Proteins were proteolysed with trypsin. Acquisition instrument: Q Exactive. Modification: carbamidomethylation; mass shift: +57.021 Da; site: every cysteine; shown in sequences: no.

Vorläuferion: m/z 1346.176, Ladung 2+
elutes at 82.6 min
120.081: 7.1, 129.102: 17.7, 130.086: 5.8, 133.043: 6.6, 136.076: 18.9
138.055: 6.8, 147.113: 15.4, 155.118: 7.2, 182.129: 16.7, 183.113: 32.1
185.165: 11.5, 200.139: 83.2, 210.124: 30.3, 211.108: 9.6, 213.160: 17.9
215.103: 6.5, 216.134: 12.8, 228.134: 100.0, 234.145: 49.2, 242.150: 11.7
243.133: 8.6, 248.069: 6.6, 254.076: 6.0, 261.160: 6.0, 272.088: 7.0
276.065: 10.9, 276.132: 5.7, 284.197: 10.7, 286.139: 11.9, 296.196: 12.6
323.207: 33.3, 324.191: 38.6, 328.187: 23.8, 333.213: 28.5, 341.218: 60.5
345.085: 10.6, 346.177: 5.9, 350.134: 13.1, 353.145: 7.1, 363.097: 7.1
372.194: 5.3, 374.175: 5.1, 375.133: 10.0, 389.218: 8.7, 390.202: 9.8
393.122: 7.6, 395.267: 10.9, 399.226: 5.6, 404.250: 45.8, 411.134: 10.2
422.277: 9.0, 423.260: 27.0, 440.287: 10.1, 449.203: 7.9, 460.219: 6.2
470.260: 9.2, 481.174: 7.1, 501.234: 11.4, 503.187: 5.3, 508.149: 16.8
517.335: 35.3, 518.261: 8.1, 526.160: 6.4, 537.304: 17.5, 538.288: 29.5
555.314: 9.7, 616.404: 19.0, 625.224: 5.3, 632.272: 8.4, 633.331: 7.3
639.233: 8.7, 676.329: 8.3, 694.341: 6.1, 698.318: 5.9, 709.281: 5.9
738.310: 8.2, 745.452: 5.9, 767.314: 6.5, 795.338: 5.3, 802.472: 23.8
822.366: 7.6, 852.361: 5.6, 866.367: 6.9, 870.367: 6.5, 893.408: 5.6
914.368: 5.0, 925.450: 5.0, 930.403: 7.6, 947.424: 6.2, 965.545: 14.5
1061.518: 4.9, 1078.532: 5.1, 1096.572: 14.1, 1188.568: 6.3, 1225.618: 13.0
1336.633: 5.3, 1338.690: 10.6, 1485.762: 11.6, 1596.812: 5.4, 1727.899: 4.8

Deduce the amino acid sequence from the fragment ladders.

The neutral mass calculated from the precursor m/z 1346.176 and charge 2+ is 2690.337 Da.

The y series goes from the C-terminus, and its starting value is water plus a proton (19.018):
y1 147.113: +128.095 = K
y2 234.145: +87.032 = S
y3 333.213: +99.068 = V
y4 404.250: +71.037 = A
y5 517.335: +113.085 = L/I
y6 616.404: +99.069 = V
y7 745.452: +129.048 = E
y8 802.472: +57.020 = G
y10 1096.572: +294.100 = a gap that may be F + M(+15.99), or M + Y (this step gives no order)
y11 1225.618: +129.046 = E
y12 1338.690: +113.072 = L/I
y13 1485.762: +147.072 = F
Going from the last y ion to the whole peptide (MH+): 1205.58 = an unassigned stretch

Start at 1.007 (a proton) and follow the b series from the N-terminus:
b2 228.134: +227.127 = a gap that may be A + R, or L/I + N, or Q + V (this step gives no order)
b3 341.218: +113.084 = L/I
b4 440.287: +99.069 = V
b5 555.314: +115.027 = D
b 1078.532: +523.218 = an unassigned stretch

Given the precursor mass, the b ion at 1078.532 and the y ion at 1485.762 break bonds that are 128.06 apart: Q

Reading, N- to C-terminus: <gap 227.127>LVD<gap 523.218>QFLE<gap 294.100>GEVLAVSK (unresolved stretches are given as masses). Leu and Ile weigh the same, so both are written L.

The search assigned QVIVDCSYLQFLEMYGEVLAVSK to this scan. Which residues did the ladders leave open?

The gap of 227.127 is QV, calculated 227.127.
The gap of 523.218 is C(+57.02)SYL, calculated 523.210.
The gap of 294.100 is MY, calculated 294.104.
The peptide's calculated mass is 2690.334 Da.

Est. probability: 99%
Ions assigned: imm F 120.08; y1-H2O 129.10; y1-NH3 130.09; imm C(cam) 133.04; imm Y 136.08; y1 147.11; int(VI-CO) 185.17; a2 200.14; b2-H2O 210.12; b2-NH3 211.11; int(VI) 213.16; int(VD) 215.10; y2-H2O 216.13; b2 228.13; y2 234.15; int(LQ) 242.15; int(LE) 243.13; int(CS) 248.07; int(FL) 261.16; int(DC) 276.07; int(QF) 276.13; int(VLA) 284.20; int(GEV) 286.14; b3-H2O 323.21; b3-NH3 324.19; int(IVD) 328.19; y3 333.21; b3 341.22; int(DCS-H2O) 345.09; int(YGE) 350.13; int(DCS) 363.10; int(FLE-H2O) 372.19; int(LEM) 374.18; int(VDC) 375.13; int(LQF) 389.22; int(FLE) 390.20; int(CSY-H2O) 393.12; int(GEVL) 399.23; y4 404.25; int(CSY) 411.13; b4-H2O 422.28; b4-NH3 423.26; b4 440.29; int(YGEV) 449.20; int(EMYG) 481.17; y5 517.34; int(QFLE) 518.26; int(DCSY) 526.16; b5-H2O 537.30; b5-NH3 538.29; b5 555.31; y6 616.40; b6-NH3 698.32; y7 745.45; y8 802.47; b8-H2O 947.42; b9 1078.53; y10 1096.57; b10-H2O 1188.57; y11 1225.62; b11-NH3 1336.63; y12 1338.69; y13 1485.76; y14-NH3 1596.81